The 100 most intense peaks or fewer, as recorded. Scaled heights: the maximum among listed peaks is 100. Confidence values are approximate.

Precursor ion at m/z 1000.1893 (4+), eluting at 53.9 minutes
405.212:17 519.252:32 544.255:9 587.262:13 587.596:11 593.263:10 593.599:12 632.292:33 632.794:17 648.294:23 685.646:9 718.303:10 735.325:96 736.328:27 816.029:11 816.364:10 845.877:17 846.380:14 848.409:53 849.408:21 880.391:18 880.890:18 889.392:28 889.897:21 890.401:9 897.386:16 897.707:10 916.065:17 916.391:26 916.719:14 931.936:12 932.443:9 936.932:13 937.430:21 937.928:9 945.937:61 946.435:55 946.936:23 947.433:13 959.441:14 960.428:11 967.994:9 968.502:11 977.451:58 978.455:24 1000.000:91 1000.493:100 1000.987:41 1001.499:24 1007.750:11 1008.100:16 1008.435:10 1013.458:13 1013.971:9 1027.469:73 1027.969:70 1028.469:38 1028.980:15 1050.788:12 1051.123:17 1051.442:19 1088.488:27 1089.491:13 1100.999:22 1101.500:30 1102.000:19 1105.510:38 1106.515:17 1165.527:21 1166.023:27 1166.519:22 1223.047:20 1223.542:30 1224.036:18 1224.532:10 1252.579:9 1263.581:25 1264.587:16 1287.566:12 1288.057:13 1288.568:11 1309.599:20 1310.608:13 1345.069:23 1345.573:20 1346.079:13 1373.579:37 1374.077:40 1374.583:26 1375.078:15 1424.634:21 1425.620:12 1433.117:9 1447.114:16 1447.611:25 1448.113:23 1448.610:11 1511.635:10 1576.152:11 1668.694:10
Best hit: HLNSTQSHRSDPNSESLYFEDEDGFQELSENGNSK 99%
Elemental formula: C166H245N49O67
Bond coverage: 18 of 34
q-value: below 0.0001
From protein: Selenocysteine insertion sequence-binding protein 2-like (Secisbp2l, Q6A098)
Protein positions: 370-404
Order not fixed by the main ion series: H1-D11, P12-E15, G32-K35
Ion assignments:
y4	405.212
y5	519.252
y10-H2O^2	544.255
b16^3	593.263
b16^3 iso1	593.599
b11^2	632.292
b11^2 iso1	632.794
y6	648.294
y7-NH3	718.303
y7	735.325
y7 iso1	736.328
b15^2	845.877
b15^2 iso1	846.380
y8	848.409
y8 iso1	849.408
b16-H2O^2	880.391
b16-H2O^2 iso1	880.890
b16^2	889.392
b16^2 iso1	889.897
b16^2 iso2	890.401
b24^3	916.065
b17-H2O^2	936.932
b17-NH3^2	937.430
b17-NH3^2 iso1	937.928
b17^2	945.937
b17^2 iso1	946.435
b17^2 iso2	946.936
b17^2 iso3	947.433
y9-H2O	959.441
y9-NH3	960.428
y9	977.451
y9 iso1	978.455
b18^2	1027.469
b18^2 iso1	1027.969
b18^2 iso2	1028.469
b27^3	1050.788
b27^3 iso1	1051.123
b28^3	1088.488
b19^2	1100.999
b19^2 iso1	1101.500
b19^2 iso2	1102.000
y10	1105.510
y10 iso1	1106.515
b20^2	1165.527
b20^2 iso1	1166.023
b20^2 iso2	1166.519
b21^2	1223.047
b21^2 iso1	1223.542
b21^2 iso2	1224.036
b21^2 iso3	1224.532
y11	1252.579
b11	1263.581
b11 iso1	1264.587
b22^2	1287.566
b22^2 iso1	1288.057
b22^2 iso2	1288.568
y12	1309.599
y12 iso1	1310.608
b23^2	1345.069
b23^2 iso1	1345.573
b23^2 iso2	1346.079
b24^2	1373.579
b24^2 iso1	1374.077
b24^2 iso2	1374.583
b24^2 iso3	1375.078
y13	1424.634
b25^2	1447.114
b25^2 iso1	1447.611
b25^2 iso2	1448.113
b25^2 iso3	1448.610
y15	1668.694

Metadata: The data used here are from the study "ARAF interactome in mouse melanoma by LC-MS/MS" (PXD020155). The specimen is from Mus musculus. The sample: strain: NRAS-mutated mouse melanoma cells; material: cultured melanoma cells; medium: HAM F-12 with 10% fetal bovine serum; extract: anti-ARAF immunoprecipitation, on-bead tryptic digest. Digest: trypsin. Instrument: Q Exactive HF-X, HCD.